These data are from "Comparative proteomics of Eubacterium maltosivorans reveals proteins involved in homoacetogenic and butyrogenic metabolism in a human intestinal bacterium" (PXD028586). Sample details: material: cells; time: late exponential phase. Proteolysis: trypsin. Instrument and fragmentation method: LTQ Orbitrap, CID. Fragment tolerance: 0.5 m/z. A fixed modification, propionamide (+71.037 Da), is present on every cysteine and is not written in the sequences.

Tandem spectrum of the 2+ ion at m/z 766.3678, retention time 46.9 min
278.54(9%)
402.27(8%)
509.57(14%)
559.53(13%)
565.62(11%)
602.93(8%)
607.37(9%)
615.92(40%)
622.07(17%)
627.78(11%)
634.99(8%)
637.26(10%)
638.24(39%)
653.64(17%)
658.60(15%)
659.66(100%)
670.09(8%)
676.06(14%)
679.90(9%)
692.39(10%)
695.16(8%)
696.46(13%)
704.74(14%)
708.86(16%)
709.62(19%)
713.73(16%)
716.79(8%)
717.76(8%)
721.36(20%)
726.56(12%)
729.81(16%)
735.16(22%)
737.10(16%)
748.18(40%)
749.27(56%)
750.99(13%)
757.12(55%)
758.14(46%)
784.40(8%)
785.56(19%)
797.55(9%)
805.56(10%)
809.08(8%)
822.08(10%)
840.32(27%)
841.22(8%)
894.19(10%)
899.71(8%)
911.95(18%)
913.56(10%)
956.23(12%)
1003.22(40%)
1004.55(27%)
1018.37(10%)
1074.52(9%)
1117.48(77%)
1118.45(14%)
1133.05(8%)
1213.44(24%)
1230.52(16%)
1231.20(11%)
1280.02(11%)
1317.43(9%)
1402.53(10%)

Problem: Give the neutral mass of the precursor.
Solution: By the relation M = (m/z − 1.00728) × 2, M is 1530.721 Da.

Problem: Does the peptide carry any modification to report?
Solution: Nope.

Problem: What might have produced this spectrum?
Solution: DVSINYSDEKFSK (confident, 99%)

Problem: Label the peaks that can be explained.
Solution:
638.24 y5
840.32 y7
1003.22 y8
1117.48 y9
1230.52 y10
615.92 y10++
1317.43 y11
659.66 y11++
708.86 y12++
692.39 b6
894.19 b8
757.12 parent-H2O++
841.22 y7 iso1
1118.45 y9 iso1

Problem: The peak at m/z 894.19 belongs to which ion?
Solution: m/z 894.19 is b8: the first 8 residues (DVSINYSD), charge 1+.

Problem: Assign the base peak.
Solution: m/z 659.66 is labelled y11++, which refers to the last 11 residues (SINYSDEKFSK), charge 2+.

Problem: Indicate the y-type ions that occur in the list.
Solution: y5, y7, y8, y9, y10, y11 and y12.